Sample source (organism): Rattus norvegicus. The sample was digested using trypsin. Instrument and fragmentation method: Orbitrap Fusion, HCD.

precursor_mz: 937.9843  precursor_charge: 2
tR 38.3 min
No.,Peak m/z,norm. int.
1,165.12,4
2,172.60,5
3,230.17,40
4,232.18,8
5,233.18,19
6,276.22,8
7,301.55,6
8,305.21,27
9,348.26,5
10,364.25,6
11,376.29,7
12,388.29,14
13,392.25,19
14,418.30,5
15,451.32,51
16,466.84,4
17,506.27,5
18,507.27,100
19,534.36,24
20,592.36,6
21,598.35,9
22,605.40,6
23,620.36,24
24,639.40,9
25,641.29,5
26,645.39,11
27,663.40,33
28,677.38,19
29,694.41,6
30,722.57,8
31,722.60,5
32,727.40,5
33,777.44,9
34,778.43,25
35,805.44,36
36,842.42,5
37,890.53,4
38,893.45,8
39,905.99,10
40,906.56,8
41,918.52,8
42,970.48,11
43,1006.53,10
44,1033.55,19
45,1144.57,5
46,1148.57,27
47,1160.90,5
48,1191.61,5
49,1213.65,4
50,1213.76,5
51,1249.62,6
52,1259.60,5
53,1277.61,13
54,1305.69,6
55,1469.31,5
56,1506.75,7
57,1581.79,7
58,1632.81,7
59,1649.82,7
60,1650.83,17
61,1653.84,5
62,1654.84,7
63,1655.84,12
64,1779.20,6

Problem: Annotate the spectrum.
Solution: 451.32 (y1), 598.35 (y2), 727.40 (y3), 842.42 (y4), 392.25 (b1), 507.27 (b2), 620.36 (b3), 677.38 (b4), 805.44 (b5), 918.52 (b6), 1033.55 (b7), 1148.57 (b8), 1277.61 (b9), 534.36 (y2-CH4SO), 663.40 (y3-CH4SO), 778.43 (y4-CH4SO), 893.45 (y5-CH4SO), 1006.53 (y6-CH4SO), 1191.61 (y8-CH4SO), 1259.60 (b9-H2O), 364.25 (a1), 592.36 (a3), 777.44 (a5), 890.53 (a6), 1249.62 (a9), 905.99 (precursor-CH4SO++), 305.21 (cleaved tag)

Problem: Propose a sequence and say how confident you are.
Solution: (tmtpro)-SDLGQLDDEM(ox)K(tmtpro)
Confidence: very high

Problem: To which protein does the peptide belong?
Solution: Microtubule-actin cross-linking factor 1 (Macf1, D3ZHV2), residues 2669 to 2679.

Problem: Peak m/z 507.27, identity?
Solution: That peak, m/z 507.27, is b2: the first 2 residues (SD), charge 1+.